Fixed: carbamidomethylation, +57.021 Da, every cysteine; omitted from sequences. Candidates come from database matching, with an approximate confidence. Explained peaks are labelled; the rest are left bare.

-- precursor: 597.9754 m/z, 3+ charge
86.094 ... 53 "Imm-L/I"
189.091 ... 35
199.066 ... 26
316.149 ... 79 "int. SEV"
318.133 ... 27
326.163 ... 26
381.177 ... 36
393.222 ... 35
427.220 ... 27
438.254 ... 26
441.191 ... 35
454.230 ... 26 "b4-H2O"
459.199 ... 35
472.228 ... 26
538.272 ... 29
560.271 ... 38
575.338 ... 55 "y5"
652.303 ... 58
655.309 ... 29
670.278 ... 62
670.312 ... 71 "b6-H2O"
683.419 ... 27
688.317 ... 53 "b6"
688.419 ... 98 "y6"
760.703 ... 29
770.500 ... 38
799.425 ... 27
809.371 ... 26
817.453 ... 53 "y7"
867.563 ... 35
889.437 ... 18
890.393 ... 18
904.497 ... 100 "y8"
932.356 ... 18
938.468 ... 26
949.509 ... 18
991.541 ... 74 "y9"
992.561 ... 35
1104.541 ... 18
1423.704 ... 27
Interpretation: QTELESLSSELSEVLK 90%
Elemental formula: C76H130N18O31
Monoisotopic mass: 1790.9149 Da
Bond coverage: 6 of 15
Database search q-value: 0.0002

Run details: Sample organism: Homo sapiens. Experimental condition: material: induced pluripotent stem cells; strain: 32R1-P32. Protease: trypsin. These spectra were measured on TripleTOF 5600.